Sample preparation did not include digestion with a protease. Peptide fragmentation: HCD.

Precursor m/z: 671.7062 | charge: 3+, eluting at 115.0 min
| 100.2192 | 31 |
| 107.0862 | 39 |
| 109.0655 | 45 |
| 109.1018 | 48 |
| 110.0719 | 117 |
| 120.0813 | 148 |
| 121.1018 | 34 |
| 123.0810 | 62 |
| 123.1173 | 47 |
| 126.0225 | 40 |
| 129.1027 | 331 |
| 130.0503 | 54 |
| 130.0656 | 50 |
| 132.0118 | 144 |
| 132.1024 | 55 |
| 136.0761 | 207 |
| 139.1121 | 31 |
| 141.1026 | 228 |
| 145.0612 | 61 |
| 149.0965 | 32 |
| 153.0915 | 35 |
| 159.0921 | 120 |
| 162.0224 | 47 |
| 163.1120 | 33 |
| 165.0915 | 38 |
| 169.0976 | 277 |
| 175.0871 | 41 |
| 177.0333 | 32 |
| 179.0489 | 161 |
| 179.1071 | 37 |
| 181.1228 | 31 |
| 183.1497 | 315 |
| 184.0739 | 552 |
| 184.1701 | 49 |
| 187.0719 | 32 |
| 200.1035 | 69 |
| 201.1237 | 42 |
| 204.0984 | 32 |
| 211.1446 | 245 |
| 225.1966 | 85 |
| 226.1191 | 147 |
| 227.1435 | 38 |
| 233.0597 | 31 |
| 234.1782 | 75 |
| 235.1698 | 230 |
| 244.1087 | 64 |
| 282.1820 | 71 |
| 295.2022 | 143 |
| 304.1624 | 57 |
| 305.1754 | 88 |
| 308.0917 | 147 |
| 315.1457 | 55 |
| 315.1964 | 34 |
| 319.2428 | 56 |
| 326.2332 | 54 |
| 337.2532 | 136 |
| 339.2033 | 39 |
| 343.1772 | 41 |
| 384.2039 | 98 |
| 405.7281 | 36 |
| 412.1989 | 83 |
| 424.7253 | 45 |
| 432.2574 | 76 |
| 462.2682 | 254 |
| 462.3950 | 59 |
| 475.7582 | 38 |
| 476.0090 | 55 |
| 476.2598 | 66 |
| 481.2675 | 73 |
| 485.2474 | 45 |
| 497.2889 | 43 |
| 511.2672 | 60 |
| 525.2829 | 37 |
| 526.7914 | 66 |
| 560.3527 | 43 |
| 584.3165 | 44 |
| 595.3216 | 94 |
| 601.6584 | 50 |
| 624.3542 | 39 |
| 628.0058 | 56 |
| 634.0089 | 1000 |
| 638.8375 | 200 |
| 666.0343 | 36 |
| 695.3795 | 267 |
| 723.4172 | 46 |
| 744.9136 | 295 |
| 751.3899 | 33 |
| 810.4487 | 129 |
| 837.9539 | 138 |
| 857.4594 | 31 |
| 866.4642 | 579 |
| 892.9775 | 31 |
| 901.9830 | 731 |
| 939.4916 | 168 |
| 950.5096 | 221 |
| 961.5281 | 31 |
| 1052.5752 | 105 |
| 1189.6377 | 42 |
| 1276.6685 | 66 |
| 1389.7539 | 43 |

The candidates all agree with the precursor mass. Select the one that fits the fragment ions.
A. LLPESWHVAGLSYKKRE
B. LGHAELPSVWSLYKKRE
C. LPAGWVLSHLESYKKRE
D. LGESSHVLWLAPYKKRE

C.

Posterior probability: 99%
Peaks accounted for: 110.0719: immonium H | 130.0503: y(1)-H2O | 136.0761: immonium Y | 141.1026: internal-PA-CO | 159.0921: immonium W | 169.0976: internal-PA | 183.1497: a(2) | 201.1237: internal-LS | 211.1446: b(2) | 226.1191: internal-PAG | 244.1087: internal-GW | 282.1820: b(3) | 304.1624: y(2) | 315.1457: internal-AGW | 339.2033: b(4) | 343.1772: internal-GWV | 405.7281: y(6)^2 | 412.1989: internal-PAGW | 432.2574: y(3) | 481.2675: b(9)^2 | 497.2889: a(5) | 511.2672: internal-PAGWV | 525.2829: b(5) | 526.7914: y(8)^2 | 560.3527: y(4) | 595.3216: y(9)^2 | 601.6584: y(15)^3 | 624.3542: b(6) | 634.0089: y(16)^3 | 638.8375: y(10)^2 | 666.0343: precursor-NH3^3 | 695.3795: y(11)^2 | 723.4172: y(5) | 744.9136: y(12)^2 | 810.4487: y(6) | 837.9539: y(13)^2 | 857.4594: y(14)-H2O^2 | 866.4642: y(14)^2 | 892.9775: y(15)-H2O^2 | 901.9830: y(15)^2 | 939.4916: y(7) | 950.5096: y(16)^2 | 961.5281: b(9) | 1052.5752: y(8) | 1189.6377: y(9) | 1276.6685: y(10) | 1389.7539: y(11)